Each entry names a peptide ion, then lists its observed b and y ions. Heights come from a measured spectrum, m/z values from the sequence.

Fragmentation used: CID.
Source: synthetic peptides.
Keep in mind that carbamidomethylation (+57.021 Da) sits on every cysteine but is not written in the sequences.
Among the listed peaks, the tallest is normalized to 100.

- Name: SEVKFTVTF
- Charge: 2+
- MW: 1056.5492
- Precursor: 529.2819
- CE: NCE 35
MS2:
166.086,43.4 "y1"
217.082,23.1 "b2"
267.134,46.4 "y2"
296.160,1.6 "b5++"
316.150,8.5 "b3"
366.202,6.6 "y3"
396.219,4.3 "b7++"
444.245,6.1 "b4"
446.742,100.0 "b8++"
467.250,6.1 "y4"
591.314,5.0 "b5"
614.318,6.1 "y5"
692.361,12.9 "b6"
742.413,15.2 "y6"
791.430,50.4 "b7"
841.482,31.1 "y7"
892.477,70.6 "b8"
970.524,0.1 "y8"
//

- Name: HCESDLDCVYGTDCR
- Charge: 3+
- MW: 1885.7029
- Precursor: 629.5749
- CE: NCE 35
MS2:
214.073,0.4 "b3++"
225.592,1.3 "y3++"
276.116,4.4 "y4++"
298.097,4.1 "b2"
304.626,1.4 "y5++"
315.103,2.0 "b5++"
335.150,8.2 "y2"
371.645,5.3 "b6++"
386.158,32.2 "y6++"
427.139,5.5 "b3"
429.158,8.3 "b7++"
435.692,4.7 "y7++"
450.177,19.3 "y3"
509.174,23.4 "b8++"
514.171,20.5 "b4"
515.708,11.4 "y8++"
551.224,20.4 "y4"
558.708,56.3 "b9++"
573.221,10.9 "y9++"
608.246,100.0 "y5"
629.763,0.8 "y10++"
640.240,40.3 "b10++"
668.750,25.4 "b11++"
687.277,3.2 "y11++"
719.274,24.3 "b12++"
742.282,8.8 "b6"
771.309,80.6 "y6"
776.788,3.7 "b13++"
795.314,2.3 "y13++"
856.803,2.9 "b14++"
857.309,15.1 "b7"
870.377,6.4 "y7"
875.329,2.2 "y14++"
1017.340,14.9 "b8"
1030.408,1.0 "y8"
1116.408,32.6 "b9"
1145.435,0.8 "y9"
1279.472,1.4 "b10"
1336.493,0.3 "b11"
//

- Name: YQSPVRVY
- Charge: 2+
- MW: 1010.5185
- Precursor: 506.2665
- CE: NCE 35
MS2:
182.081,4.2 "y1"
281.150,2.2 "y2"
292.129,62.4 "b2"
317.190,0.9 "y5++"
360.706,1.7 "y6++"
366.195,0.9 "b6++"
379.161,13.8 "b3"
415.730,7.1 "b7++"
424.735,1.7 "y7++"
437.251,4.5 "y3"
476.214,0.2 "b4"
536.319,0.8 "y4"
575.282,2.3 "b5"
633.372,33.6 "y5"
720.404,100.0 "y6"
731.383,3.3 "b6"
830.452,6.7 "b7"
848.462,0.6 "y7"
//

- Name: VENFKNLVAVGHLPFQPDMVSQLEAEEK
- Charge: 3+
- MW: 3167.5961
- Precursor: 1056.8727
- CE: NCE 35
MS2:
343.161,3.9 "b3"
366.687,0.8 "b6++"
405.198,3.5 "y3"
423.229,1.1 "b7++"
467.230,1.1 "y8++"
476.235,8.1 "y4"
490.230,12.2 "b4"
508.282,9.3 "b9++"
516.764,6.6 "y9++"
582.284,6.9 "y10++"
586.327,16.2 "b11++"
605.278,11.3 "y5"
618.325,10.0 "b5"
654.857,33.4 "b12++"
688.324,8.0 "y12++"
711.399,62.4 "b13++"
718.362,8.0 "y6"
732.367,6.3 "b6"
752.353,10.8 "y13++"
833.459,42.3 "b15++"
845.452,26.2 "b7"
846.420,16.8 "y7"
874.414,33.4 "y15++"
897.489,100.0 "b16++"
930.956,34.8 "y16++"
933.452,50.3 "y8"
944.520,37.2 "b8"
946.015,23.3 "b17++"
999.485,31.8 "y17++"
1003.528,28.0 "b18++"
1015.557,46.6 "b9"
1032.521,15.6 "y9"
1077.530,12.3 "y19++"
1113.049,46.6 "y20++"
1114.625,60.4 "b10"
1118.583,21.6 "b20++"
1162.099,17.4 "b21++"
1162.583,29.7 "y21++"
1163.561,21.3 "y10"
1171.647,30.3 "b11"
1219.125,29.8 "y22++"
1276.147,25.5 "y23++"
1278.588,13.0 "y11"
1282.670,8.6 "b23++"
1308.706,20.7 "b12"
1347.191,18.3 "b24++"
1375.641,98.4 "y12"
1382.710,18.9 "b25++"
1413.728,9.9 "y25++"
1421.790,36.3 "b13"
1470.750,11.7 "y26++"
1503.700,17.7 "y13"
1511.753,16.0 "b27++"
1518.843,10.4 "b14"
1650.768,3.3 "y14"
1665.911,9.1 "b15"
1747.821,49.3 "y15"
1793.970,6.5 "b16"
1860.905,3.9 "y16"
1891.022,0.5 "b17"
//

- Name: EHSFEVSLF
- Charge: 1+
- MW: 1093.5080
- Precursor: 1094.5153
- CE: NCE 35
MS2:
354.141,0.5 "b3"
366.202,0.6 "y3"
465.271,1.5 "y4"
501.209,1.7 "b4"
594.313,3.4 "y5"
630.252,9.7 "b5"
729.320,39.6 "b6"
741.382,2.8 "y6"
816.352,19.4 "b7"
828.414,2.0 "y7"
929.436,100.0 "b8"
965.473,3.6 "y8"
//

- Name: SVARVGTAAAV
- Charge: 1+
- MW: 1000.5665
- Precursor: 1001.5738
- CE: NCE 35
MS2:
414.246,29.8 "b4"
432.245,0.9 "y5"
489.267,3.4 "y6"
513.314,11.7 "b5"
570.336,6.3 "b6"
588.335,16.4 "y7"
671.383,15.4 "b7"
742.421,19.2 "b8"
744.436,9.8 "y8"
813.458,28.7 "b9"
815.473,21.7 "y9"
884.495,100.0 "b10"
914.542,10.8 "y10"
//